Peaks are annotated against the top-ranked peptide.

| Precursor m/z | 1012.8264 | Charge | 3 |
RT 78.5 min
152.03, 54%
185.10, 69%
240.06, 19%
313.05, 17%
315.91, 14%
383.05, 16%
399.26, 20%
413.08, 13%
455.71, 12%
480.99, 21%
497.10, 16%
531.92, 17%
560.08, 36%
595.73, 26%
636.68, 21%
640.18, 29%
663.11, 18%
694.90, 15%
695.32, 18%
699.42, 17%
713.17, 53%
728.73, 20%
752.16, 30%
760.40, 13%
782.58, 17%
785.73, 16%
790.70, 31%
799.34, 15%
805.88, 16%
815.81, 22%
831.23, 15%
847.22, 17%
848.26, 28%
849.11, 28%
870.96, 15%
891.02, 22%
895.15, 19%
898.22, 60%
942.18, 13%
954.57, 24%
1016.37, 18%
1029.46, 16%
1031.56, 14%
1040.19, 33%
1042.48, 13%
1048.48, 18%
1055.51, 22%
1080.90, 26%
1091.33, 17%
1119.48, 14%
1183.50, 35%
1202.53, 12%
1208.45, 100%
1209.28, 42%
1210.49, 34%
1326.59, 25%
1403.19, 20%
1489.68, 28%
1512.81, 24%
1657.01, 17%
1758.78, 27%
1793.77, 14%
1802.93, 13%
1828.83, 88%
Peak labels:
- 497.10: y5
- 713.17: y7 +TD
- 898.22: y9 +GQ
- 1040.19: y11 +AA
- 1208.45: y13 +PA
- 640.18: y14++ +A
- 699.42: b8
- 1828.83: b20
- 1403.19: b30++
- 695.32: y7-H2O
- 799.34: b17-H2O++
- 954.57: b21-H2O++
- 185.10: a2
- 313.05: a4
- 942.18: y21++ or y31+++
- 1209.28: y13 iso1
Best candidate: VIGADSGVIRADSATDSAAAPAAAGQTDHQAAA
How sure: 90%
Mods: none
Formula: C124H202N40O49
Error: +1.0 ppm
Explained intensity: 38%
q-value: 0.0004
Taxon: Cupriavidus necator
Stretches of unproven order: V1-V8, I9-A19, P21-A22, G25-Q26, T27-D28, H29-Q30

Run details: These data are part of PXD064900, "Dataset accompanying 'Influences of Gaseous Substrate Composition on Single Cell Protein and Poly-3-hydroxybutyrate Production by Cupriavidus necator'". Sample from Cupriavidus necator H16. Cell lysis and trypsin digestion by pressure cycling; nanoLC 240 min on Ultimate 3000 with Orbitrap Fusion Lumos, data-dependent OT-IT acquisition; label-free quantification in Proteome Discoverer. Sample details: strain: H16 (ATCC 17699); material: cell pellet; medium: defined minimal medium DSM 55 modified. The peptides come from proteins digested with trypsin. The instrument in this experiment was Orbitrap Fusion Lumos. Expect fragment mass errors of up to 0.5 m/z.